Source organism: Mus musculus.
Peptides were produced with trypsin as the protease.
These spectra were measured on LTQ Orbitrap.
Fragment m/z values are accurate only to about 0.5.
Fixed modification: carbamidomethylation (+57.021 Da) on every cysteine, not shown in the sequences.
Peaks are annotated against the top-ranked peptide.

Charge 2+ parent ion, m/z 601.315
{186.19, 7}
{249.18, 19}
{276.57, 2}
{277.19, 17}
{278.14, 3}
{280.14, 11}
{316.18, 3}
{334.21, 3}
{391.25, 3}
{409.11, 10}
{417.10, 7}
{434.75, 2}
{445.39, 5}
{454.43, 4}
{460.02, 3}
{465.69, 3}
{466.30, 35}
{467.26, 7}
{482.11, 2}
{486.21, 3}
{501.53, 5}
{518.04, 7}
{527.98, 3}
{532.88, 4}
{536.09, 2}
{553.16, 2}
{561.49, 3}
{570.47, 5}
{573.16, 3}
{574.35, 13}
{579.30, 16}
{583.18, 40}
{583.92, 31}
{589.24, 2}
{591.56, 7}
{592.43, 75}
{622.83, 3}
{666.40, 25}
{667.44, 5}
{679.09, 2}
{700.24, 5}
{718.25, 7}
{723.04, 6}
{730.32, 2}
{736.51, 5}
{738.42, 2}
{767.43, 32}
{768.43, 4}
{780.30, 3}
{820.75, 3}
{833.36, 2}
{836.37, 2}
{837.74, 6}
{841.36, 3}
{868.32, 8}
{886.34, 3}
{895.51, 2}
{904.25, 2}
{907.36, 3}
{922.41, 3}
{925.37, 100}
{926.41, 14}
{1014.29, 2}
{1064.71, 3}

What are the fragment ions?
249.18 a2, 277.19 b2, 280.14 y2, 316.18 b3-H2O, 334.21 b3, 391.25 y3-H2O, 409.11 y3, 417.10 b4-H2O, 466.30 y4, 467.26 y4 isotope, 536.09 b5, 579.30 y5, 592.43 parent-H2O++, 666.40 y6, 667.44 y6 isotope, 718.25 b7-H2O, 767.43 y7, 768.43 y7 isotope, 868.32 y8, 907.36 y9-H2O, 922.41 b9, 925.37 y9, 926.41 y9 isotope

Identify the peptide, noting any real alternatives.
FEGTTSLGEVR(+6) [very strong, 99%]

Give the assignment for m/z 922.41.
The ion observed at m/z 922.41 is b9. It represents the first 9 residues (FEGTTSLGE), charge 1+.

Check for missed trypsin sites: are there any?
It has none.

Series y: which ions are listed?
y2, y3, y4, y5, y6, y7, y8 and y9.